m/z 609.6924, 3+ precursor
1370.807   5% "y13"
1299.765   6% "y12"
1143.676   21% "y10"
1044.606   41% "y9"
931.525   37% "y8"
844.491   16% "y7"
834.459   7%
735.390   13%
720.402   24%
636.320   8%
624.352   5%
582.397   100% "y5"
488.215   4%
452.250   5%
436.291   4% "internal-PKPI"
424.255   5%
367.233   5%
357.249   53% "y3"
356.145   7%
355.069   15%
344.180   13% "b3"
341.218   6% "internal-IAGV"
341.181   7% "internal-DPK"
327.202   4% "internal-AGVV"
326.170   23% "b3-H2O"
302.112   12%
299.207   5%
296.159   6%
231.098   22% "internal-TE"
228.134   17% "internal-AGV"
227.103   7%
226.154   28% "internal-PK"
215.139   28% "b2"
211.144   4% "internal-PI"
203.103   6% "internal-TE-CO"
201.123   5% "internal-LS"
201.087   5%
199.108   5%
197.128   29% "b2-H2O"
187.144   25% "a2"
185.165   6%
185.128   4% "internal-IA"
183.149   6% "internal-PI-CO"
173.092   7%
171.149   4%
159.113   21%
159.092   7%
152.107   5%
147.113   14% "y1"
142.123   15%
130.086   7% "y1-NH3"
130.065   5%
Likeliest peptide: ITEIAGVVLSFDPKPIK
How sure: 0.99
Chemical formula: C86H143N19O24; Calculated monoisotopic mass: 1826.0553 Da; Error: +0.0 ppm; Intensity explained: 72%; Bonds covered: 11 of 16; Protein match: Glutamine synthetase (KK1_020174, A0A151U9S3); Protein's organism: Cajanus cajan; Precursor neutral mass: 1826.055 Da

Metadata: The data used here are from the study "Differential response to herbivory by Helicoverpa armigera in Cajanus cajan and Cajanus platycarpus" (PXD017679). Sample origin: Cajanus cajan. The sample: material: leaf. Protease for the digest: trypsin. What were the spectra measured on? Q Exactive HF.